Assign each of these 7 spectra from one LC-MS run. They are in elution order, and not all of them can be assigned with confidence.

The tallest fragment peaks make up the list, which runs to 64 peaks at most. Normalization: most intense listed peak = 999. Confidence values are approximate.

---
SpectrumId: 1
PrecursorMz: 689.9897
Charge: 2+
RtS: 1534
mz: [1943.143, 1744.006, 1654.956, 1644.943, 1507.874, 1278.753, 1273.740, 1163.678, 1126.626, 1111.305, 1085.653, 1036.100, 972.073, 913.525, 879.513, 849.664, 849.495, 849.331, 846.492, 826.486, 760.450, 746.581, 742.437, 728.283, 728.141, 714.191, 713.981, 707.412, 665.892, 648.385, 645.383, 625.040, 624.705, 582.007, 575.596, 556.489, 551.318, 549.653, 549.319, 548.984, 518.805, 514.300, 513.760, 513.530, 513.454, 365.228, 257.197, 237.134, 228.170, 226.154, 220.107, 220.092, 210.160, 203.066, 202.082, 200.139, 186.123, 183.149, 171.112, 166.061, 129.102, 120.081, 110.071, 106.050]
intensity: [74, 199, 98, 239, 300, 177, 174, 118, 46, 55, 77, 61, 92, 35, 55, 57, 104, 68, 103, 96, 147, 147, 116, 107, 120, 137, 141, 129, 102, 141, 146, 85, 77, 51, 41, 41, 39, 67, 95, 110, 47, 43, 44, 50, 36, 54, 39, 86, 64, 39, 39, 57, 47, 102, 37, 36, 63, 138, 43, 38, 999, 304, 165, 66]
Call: no peptide assigned

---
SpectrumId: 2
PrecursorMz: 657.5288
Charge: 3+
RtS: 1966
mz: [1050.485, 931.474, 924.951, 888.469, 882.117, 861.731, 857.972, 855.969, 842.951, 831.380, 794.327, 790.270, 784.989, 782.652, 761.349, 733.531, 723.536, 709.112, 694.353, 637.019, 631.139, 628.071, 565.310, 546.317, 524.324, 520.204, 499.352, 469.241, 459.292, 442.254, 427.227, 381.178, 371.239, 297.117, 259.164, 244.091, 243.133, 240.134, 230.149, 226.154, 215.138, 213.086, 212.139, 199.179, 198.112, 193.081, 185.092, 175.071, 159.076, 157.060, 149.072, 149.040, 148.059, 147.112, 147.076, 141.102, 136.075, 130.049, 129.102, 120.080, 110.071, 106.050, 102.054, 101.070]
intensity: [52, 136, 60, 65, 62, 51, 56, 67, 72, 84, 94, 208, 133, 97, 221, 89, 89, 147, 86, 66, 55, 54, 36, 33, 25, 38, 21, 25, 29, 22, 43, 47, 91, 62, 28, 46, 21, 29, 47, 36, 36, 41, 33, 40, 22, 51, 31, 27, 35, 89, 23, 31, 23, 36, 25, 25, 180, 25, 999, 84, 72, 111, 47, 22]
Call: no confident match

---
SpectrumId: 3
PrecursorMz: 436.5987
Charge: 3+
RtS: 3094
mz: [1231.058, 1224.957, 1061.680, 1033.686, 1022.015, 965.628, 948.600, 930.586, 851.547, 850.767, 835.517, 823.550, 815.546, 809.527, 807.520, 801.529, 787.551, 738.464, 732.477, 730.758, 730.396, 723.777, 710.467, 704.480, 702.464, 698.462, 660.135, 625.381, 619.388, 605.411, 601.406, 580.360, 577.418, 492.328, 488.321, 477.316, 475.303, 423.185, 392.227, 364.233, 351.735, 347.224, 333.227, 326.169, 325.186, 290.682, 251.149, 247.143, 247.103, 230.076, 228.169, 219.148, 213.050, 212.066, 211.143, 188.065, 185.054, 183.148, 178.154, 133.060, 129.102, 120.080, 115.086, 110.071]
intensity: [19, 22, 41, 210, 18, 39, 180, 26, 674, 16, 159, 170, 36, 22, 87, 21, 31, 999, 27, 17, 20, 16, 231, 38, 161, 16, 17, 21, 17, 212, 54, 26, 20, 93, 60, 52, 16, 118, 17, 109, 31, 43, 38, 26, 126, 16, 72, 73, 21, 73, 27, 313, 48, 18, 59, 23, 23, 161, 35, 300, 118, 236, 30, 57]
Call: KHLLVFINPLGG (0.85)
Mass error: -1.4 ppm
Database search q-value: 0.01
Organism: Bos taurus
Order not fixed by the main ion series: K1-L4, V5-F6, N8-L10
Peak assignments: 738.46 = b6, 851.55 = b7, 133.06 = y2, 120.08 = imm(F), 710.47 = a6, 823.55 = a7, 325.19 = y4-18, 364.23 = internal HLL, 492.33 = b4, 110.07 = imm(H), 475.30 = b4-17

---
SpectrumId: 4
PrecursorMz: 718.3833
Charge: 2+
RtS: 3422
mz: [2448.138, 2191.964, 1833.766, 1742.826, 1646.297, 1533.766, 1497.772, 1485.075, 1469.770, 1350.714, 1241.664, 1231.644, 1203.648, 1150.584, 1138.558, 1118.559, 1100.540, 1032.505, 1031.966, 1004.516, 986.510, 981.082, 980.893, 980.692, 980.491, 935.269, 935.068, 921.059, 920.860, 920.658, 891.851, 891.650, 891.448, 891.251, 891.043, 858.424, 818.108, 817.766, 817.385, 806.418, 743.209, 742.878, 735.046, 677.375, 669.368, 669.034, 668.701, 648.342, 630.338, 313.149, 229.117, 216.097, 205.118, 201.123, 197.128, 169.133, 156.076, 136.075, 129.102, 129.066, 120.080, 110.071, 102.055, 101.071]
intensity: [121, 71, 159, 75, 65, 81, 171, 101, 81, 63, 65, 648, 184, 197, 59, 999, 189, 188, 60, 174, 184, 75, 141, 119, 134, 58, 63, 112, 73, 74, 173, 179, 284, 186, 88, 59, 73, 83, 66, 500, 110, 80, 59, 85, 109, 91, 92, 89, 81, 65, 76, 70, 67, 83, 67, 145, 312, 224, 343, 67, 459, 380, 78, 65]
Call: RPFYIEPTNIVS (0.90)
Mass error: +0.9 ppm
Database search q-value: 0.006
Organism: Bos taurus
Order not fixed by the main ion series: R1-I5, P7-T8, V11-S12
Peak assignments: 1118.56 = b9, 1231.64 = b10, 806.42 = b6, 120.08 = imm(F), 136.08 = imm(Y), 1100.54 = b9-18, 1203.65 = a10, 986.51 = b8-18, 1004.52 = b8, 677.38 = b5, 630.34 = y6, 102.06 = imm(E), 205.12 = y2, 313.15 = internal PTN

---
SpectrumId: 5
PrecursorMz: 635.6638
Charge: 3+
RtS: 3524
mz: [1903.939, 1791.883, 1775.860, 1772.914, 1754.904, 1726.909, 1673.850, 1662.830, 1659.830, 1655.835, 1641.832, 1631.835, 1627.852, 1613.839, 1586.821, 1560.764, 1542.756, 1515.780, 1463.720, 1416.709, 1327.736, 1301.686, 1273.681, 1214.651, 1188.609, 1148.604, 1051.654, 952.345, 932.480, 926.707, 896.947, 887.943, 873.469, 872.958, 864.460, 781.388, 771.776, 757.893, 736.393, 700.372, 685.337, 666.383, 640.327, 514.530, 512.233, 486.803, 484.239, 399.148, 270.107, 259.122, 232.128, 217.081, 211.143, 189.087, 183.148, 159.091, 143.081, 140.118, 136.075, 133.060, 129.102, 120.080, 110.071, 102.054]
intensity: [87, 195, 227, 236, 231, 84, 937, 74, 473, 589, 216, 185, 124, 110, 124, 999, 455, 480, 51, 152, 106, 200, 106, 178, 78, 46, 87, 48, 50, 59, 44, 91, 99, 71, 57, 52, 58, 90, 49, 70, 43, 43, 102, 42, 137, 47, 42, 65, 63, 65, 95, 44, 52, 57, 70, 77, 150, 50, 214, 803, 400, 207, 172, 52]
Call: IPGDELKWKFISDGSVN (0.98)
Mass error: +0.8 ppm
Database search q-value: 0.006
Organism: Bos taurus
Order not fixed by the main ion series: G3-E5, L6-F10, S12-G14
Peak assignments: 1673.85 = b15, 133.06 = y1, 1655.84 = b15-18, 1772.91 = b16, 1754.90 = b16-18, 120.08 = imm(F), 1791.88 = y16, 1214.65 = b10, 512.23 = b5, 1586.82 = b14, 1327.74 = b11, 640.33 = internal PGDELK, 232.13 = y2, 159.09 = imm(W), 183.15 = a2, 399.15 = internal PGDE, 270.11 = internal PGD, 102.05 = imm(E), 211.14 = b2, 484.24 = a5

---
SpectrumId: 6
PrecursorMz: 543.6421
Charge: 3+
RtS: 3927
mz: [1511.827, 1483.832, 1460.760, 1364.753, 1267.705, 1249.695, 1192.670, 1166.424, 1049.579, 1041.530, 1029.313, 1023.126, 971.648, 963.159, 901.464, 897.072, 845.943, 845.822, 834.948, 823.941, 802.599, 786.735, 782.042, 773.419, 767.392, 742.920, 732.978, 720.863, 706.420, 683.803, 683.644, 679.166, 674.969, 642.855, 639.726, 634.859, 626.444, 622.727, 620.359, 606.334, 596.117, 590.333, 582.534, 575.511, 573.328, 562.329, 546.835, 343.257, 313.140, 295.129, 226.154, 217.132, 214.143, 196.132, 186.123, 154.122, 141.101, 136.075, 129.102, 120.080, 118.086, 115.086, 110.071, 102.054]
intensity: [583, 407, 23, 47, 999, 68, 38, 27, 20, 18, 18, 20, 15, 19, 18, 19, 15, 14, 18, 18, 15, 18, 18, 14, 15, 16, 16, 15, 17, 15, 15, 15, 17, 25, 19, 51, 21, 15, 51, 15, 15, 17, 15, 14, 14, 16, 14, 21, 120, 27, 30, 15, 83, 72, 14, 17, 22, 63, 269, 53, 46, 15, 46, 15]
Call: none found

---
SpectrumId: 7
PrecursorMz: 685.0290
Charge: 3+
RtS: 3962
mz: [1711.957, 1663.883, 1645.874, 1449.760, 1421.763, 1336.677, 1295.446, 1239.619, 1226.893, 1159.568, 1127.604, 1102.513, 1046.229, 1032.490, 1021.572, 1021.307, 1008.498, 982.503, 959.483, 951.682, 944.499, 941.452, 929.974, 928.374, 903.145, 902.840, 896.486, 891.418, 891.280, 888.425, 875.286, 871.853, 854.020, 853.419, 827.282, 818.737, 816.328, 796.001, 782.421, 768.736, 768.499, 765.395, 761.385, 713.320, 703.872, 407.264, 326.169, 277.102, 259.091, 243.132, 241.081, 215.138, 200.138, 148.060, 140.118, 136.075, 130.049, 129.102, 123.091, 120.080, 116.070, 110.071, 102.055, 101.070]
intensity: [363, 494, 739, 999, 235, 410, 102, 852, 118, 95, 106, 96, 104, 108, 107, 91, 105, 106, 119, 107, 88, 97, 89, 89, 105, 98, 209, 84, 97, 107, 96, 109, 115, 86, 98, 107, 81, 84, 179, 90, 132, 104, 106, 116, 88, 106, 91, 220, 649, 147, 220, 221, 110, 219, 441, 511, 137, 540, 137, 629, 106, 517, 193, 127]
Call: KEKYYAIEVDPLLTIEE (0.90)
Mass error: -0.7 ppm
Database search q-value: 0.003
Organism: Bos taurus
Order not fixed by the main ion series: K1-I7, E8-D10, L13-T14
Peak assignments: 1449.76 = b12, 1239.62 = b10, 1645.87 = b14-18, 259.09 = y2-18, 136.08 = imm(Y), 1663.88 = b14, 1336.68 = b11, 1421.76 = a12, 215.14 = internal LT, 277.10 = y2, 148.06 = y1, 896.49 = b7, 102.06 = imm(E), 243.13 = internal IE, 130.05 = y1-18, 1008.50 = b8-17, 765.40 = b6-18, 326.17 = internal DPL, 944.50 = b16-18(2+)

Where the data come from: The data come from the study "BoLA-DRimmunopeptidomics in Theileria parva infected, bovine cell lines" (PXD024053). The specimen is from Bos taurus. Cell lysis, BoLA-I depletion then BoLA-DR immunoaffinity capture (ILA-21), acid elution, RP-HPLC fractionation with odd/even pooling; nanoLC-MS/MS on PepMap C18, HCD top20 on Orbitrap Fusion Lumos or Q Exactive HF-X. Protease: none.